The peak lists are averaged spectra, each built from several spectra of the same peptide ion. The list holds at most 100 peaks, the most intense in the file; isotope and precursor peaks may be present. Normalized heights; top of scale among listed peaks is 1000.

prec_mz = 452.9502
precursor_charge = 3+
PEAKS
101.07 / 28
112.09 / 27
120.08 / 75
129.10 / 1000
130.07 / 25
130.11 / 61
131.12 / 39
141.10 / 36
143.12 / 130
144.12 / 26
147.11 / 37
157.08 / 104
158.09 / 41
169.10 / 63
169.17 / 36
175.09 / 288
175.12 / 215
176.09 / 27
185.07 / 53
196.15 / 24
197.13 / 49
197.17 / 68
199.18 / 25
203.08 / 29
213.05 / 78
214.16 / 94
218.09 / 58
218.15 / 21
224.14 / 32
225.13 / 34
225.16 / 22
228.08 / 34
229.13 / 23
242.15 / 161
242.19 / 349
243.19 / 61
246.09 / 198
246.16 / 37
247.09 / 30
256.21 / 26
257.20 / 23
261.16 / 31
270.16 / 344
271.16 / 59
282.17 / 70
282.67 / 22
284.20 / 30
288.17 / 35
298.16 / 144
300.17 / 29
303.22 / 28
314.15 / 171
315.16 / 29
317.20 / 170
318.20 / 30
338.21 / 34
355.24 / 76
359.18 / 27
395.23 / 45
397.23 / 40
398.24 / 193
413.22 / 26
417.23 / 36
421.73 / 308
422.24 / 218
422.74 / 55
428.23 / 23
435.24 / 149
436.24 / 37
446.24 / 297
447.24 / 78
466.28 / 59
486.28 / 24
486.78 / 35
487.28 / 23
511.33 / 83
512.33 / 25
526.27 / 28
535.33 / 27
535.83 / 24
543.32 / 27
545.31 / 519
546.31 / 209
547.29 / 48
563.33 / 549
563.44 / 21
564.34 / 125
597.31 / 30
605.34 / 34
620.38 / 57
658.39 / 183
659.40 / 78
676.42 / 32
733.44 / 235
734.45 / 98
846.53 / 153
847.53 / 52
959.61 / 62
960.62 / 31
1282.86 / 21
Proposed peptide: [Carbamidomethyl]-VLQLLGLPYRK
Confidence: very high, 99%
Mods: carbamidomethylation on the N-terminus
Share of listed intensity explained: 37%
Cleavages seen: 8 of 10
From protein: Serine--tRNA ligase (serS, P0A8L1)
Residues whose order the peaks leave open: V1-Q3
Ion assignments:
101.07 → Q immonium
112.09 → R-NH3 immonium
129.10 → a1
130.11 → a1 M+1
147.11 → y1
242.19 → a2
243.19 → a2 M+1
282.17 → y4++
282.67 → y4++ M+1
284.20 → int(LLG)
303.22 → y2
355.24 → int(LQL)
398.24 → b3
417.23 → int(PYR)
466.28 → y3
511.33 → b4
512.33 → b4 M+1
563.33 → y4
564.34 → y4 M+1
676.42 → y5
733.44 → y6
734.45 → y6 M+1
846.53 → y7
847.53 → y7 M+1
959.61 → y8
960.62 → y8 M+1

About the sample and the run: Sample: Escherichia coli. MS2 fragmentation method: HCD.